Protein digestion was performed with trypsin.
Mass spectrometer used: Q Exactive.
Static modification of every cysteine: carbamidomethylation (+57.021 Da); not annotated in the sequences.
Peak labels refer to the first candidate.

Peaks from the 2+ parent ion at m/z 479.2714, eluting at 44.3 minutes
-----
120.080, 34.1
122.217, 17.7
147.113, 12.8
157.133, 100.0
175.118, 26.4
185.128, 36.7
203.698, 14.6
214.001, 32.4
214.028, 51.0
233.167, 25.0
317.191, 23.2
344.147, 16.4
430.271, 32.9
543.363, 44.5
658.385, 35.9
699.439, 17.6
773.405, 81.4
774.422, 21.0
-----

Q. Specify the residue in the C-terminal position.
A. Arginine, written R.

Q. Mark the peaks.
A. y1 at 175.118, y3 at 317.191, y4 at 430.271, y5 at 543.363, y6 at 658.385, y7 at 773.405, b2 at 185.128, a2 at 157.133

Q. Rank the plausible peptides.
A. ALDDILAAR (0.99)

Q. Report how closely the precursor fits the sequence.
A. Against the calculated m/z of 479.2718, the error is -0.9 ppm.

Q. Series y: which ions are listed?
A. y1, y3, y4, y5, y6 and y7.